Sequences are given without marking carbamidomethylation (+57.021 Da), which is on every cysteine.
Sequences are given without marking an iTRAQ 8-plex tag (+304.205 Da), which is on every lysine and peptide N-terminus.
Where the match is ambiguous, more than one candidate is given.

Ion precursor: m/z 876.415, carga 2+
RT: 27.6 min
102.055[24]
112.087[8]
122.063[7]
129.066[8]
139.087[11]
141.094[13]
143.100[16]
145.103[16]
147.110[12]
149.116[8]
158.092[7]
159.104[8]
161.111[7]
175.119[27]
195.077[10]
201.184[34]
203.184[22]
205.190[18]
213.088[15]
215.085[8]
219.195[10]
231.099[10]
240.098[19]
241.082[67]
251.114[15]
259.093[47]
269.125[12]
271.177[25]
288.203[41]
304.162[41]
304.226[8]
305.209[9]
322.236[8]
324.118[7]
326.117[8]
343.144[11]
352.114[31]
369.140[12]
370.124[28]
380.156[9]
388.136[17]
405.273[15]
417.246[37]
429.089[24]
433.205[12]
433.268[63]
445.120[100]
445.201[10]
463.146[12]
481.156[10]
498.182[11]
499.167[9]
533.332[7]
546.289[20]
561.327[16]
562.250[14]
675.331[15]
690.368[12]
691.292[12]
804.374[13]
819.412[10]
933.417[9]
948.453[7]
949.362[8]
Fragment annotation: Imm-E 102.055, Imm-R-NH3 112.087, y2-NH3 271.177, y2 288.203, whole tag 305.209, int EEE-H2O 370.124, int EEE 388.136, a1 405.273, y3 417.246, b1 433.268, a2 533.332, y4 546.289, b2 561.327, y5 675.331, b3 690.368, y6 804.374, b4 819.412, y7 933.417, b5 948.453
Best match: QQEEEEEEERL [secure, 99%]
Molecular formula: C64[13C]7H114N19[15N]O31
Cleavages seen: 9 of 10
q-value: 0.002
Specificity: one end was not made by the enzyme
Residues the ladder does not order: R10-L11

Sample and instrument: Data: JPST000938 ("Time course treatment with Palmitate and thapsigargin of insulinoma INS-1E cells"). Sample: Rattus rattus. Sample details: material: INS-1E insulinoma cells; strain: INS-1E. Protease used: trypsin. The instrument in this experiment was LTQ Orbitrap Velos; ions were fragmented by HCD.